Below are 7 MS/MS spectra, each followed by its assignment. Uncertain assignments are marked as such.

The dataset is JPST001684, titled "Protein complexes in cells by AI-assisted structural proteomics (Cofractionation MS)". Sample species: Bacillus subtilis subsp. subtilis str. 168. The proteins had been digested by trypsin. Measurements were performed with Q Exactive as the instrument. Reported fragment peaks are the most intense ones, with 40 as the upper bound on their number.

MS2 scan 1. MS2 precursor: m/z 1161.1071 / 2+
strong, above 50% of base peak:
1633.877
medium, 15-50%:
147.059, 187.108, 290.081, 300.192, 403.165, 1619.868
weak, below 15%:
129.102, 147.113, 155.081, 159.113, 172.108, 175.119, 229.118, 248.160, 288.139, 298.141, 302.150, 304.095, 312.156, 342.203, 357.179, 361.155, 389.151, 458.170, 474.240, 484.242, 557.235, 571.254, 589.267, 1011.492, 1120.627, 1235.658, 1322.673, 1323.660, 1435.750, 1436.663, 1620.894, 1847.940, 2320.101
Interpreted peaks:
- 159.113: a2
- 175.119: y1
- 187.108: b2
- 288.139: internal-IC[+71.0371]
- 290.081: internal-C[+71.0371]D
- 300.192: b3
- 312.156: internal-DVP
- 357.179: internal-NE[+14.0157]V
- 389.151: internal-C[+71.0371]DV
- 403.165: internal-IC[+71.0371]D
- 474.240: b4
- 571.254: b5-H2O
- 589.267: b5
- 1120.627: y9
- 1235.658: y10
- 1322.673: y11
- 1633.877: y14
- 1847.940: y16
Best hit: SVIC[+71.0371]DVPTLSDVYTINE[+14.0157]VLR
Conf.: 0.35
Next best: none found

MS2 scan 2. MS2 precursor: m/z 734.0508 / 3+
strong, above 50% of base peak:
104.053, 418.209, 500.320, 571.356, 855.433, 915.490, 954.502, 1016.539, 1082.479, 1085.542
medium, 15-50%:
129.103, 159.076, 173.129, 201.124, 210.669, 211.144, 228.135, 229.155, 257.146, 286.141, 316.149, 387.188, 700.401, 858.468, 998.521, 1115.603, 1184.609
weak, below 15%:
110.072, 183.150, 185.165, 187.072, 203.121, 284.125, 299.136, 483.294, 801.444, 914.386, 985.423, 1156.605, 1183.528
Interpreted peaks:
- 104.053: immonium M
- 159.076: internal-TG
- 173.129: internal-VT-CO
- 183.150: internal-PL-CO
- 185.165: a2
- 187.072: internal-DA
- 201.124: internal-VT
- 211.144: internal-PL
- 286.141: internal-ADV
- 483.294: y4-NH3
- 500.320: y4
- 571.356: y5
- 700.401: y6
- 801.444: y7
- 855.433: b8
- 858.468: y8
- 915.490: y9
- 954.502: b9
- 998.521: y10-H2O
- 1016.539: y10
- 1085.542: b10
- 1115.603: y11
- 1184.609: b11
Best hit: VIQRGDADVMVTGGTEAPLTR(me)
Conf.: 0.85
Next best: none found

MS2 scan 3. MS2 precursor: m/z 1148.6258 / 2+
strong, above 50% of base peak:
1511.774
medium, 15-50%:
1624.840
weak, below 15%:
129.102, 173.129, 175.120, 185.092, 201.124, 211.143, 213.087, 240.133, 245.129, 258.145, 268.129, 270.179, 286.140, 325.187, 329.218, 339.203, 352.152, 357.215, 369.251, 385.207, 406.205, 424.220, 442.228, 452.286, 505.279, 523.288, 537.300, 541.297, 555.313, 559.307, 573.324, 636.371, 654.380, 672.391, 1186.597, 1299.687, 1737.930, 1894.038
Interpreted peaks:
- 173.129: internal-TV-CO
- 175.120: y1
- 185.092: b2-H2O
- 201.124: internal-TV
- 211.143: internal-IP
- 213.087: internal-PD
- 240.133: internal-TVG-H2O
- 258.145: internal-TVG
- 270.179: internal-GVI
- 286.140: b3-H2O
- 357.215: internal-TVGV
- 369.251: internal-VGVI
- 385.207: b4-H2O
- 424.220: internal-IFY
- 442.228: b5-H2O
- 541.297: b6-H2O
- 559.307: b6
- 654.380: b7-H2O
- 672.391: b7
- 1186.597: y10
- 1299.687: y11
- 1511.774: y13
- 1624.840: y14
- 1737.930: y15
- 1894.038: y17
Best hit: TTTVGVIIPDISSIFYSE(me)LAR
Conf.: 0.35
Next best: none found

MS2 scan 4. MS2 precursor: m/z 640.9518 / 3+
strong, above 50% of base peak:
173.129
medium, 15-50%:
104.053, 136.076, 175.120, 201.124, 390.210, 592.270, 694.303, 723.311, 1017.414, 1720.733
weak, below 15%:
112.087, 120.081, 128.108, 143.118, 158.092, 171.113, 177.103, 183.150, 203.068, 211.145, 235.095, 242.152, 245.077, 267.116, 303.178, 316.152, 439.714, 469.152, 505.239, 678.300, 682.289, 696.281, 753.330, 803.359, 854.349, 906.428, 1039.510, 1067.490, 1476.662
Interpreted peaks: -
Best hit: none found

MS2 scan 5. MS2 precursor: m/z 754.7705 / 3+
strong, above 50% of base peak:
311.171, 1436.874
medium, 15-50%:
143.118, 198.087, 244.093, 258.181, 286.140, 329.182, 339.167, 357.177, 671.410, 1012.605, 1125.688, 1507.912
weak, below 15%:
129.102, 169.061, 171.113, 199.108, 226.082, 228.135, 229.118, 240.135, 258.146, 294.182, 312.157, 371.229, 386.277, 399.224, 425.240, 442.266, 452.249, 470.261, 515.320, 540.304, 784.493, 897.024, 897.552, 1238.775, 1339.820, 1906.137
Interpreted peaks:
- 143.118: y1-H2O
- 169.061: b2-H2O
- 171.113: internal-GI
- 199.108: internal-PT
- 226.082: b3-H2O
- 228.135: internal-GGI
- 229.118: internal-DL
- 240.135: internal-EK-H2O
- 244.093: b3
- 258.146: internal-EK
- 258.181: y2
- 286.140: internal-LGD
- 329.182: a4
- 339.167: b4-H2O
- 357.177: b4
- 386.277: y3
- 399.224: internal-ILGD
- 442.266: a5
- 452.249: b5-H2O
- 470.261: b5
- 515.320: y4
- 540.304: internal-PTLLD
- 671.410: y6
- 784.493: y7
- 897.024: y17²⁺
- 1012.605: y9
- 1125.688: y10
- 1238.775: y11
- 1339.820: y12
- 1436.874: y13
- 1507.912: y14
- 1906.137: y18
Best hit: EGGILGDLAPTLLDLLGVEKPK(me)
Conf.: 0.80
Next best: none found

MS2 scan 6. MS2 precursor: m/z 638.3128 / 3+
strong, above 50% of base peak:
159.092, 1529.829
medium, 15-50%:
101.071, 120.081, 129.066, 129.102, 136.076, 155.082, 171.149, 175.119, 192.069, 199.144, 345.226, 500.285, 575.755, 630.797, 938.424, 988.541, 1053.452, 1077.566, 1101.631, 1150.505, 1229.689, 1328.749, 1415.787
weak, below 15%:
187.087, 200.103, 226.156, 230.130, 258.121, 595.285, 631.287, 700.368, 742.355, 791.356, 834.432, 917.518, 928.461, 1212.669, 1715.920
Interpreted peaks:
- 120.081: immonium F
- 175.119: y1
- 500.285: y4
- 595.285: b6
- 700.368: y6
- 742.355: b7
- 928.461: b9
Best hit: GHTDIAFVSGPMAEPIN(deam)R
Conf.: 0.85
Next best: none found

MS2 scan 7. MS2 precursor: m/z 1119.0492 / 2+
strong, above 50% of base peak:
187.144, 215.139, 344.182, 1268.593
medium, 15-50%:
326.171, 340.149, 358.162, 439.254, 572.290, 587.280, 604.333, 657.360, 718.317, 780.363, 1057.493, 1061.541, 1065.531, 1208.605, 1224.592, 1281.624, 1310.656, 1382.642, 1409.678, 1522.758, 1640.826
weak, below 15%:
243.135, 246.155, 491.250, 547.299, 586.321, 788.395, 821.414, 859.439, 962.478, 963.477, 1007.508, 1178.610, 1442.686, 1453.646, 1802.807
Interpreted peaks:
- 340.149: b3-H2O
- 358.162: b3
- 547.299: y5
- 962.478: y9
- 963.477: y9 iso1
- 1061.541: y10
- 1208.605: y11
Best hit: IDEPTLQMTFVVNN(deam)SPFAGR
Conf.: 0.45
Next best: IDEPTLQMTFVVN(deam)NSPFAGR, 0.35